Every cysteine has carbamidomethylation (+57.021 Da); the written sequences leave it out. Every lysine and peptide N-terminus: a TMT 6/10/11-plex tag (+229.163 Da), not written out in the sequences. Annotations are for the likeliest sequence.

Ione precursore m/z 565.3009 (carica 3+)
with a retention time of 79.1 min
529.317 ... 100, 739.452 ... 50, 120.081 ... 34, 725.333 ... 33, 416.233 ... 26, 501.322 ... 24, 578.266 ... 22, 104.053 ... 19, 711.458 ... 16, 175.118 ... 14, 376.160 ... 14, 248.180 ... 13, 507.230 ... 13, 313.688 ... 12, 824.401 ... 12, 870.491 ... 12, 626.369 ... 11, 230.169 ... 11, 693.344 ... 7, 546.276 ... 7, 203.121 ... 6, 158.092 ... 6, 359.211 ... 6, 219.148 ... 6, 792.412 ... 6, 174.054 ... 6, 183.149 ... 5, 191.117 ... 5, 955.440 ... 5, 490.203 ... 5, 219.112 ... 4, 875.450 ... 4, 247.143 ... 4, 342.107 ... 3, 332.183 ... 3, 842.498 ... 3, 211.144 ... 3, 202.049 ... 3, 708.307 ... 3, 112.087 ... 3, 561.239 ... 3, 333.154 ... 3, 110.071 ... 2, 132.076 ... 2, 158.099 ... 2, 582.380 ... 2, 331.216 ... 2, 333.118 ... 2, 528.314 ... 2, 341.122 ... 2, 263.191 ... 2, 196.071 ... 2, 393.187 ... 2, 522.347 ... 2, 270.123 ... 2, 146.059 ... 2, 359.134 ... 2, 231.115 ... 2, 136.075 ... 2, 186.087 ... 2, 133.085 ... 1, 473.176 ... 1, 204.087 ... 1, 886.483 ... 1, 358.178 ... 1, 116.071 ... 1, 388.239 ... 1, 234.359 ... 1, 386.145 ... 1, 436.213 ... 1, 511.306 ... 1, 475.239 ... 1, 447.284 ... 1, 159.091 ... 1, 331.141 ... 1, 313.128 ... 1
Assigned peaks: imm M 104.053; imm R-NH3 112.087; imm F 120.081; y1-NH3 158.092; imm W 159.091; y1 175.118; int(LP-CO) 183.149; int(AN) 186.087; int(FA-CO) 191.117; int(MV-CO) 203.121; int(LP) 211.144; int(FA) 219.112; int(VF-CO) 219.148; tag ion 230.169; int(MV) 231.115; int(VF) 247.143; a1 331.216; int(NW[+31.9898]) 333.118; int(FAN) 333.154; b1 359.211; y2-NH3 376.160; a2 388.239; y2 393.187; b2 416.233; y3-NH3 490.203; a3 501.322; y3 507.230; b3-H2O 511.306; b3 529.317; y4-NH3 561.239; y4 578.266; b4 626.369; y5-NH3 708.307; a5 711.458; y5 725.333; b5 739.452; y6 824.401; a6 842.498; b6 870.491; y7 955.440
Peptide candidates:
  EGLPLMVFANW[+31.9898]R, probable, 90%
Modified residues: dioxidation on W11
Molecular formula: C75[13C]4H121N18[15N]O20S
Explained intensity: 82%
Cleavages seen: 11 of 11
Protein's organism: Mus musculus
Observed mass: 1692.881 Da
Order taken from the database: none

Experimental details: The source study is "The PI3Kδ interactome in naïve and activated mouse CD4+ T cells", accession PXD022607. Sample source (organism): Mus musculus. Recorded for this sample: material: CD4+ T cell blasts; extract: streptavidin affinity purification; mixed: p110δ-AviTag vs control pull-down, unstimulated vs TCR-stimulated. Peptides were generated by digestion with trypsin. Note that the data were acquired on Q Exactive Plus with HCD fragmentation.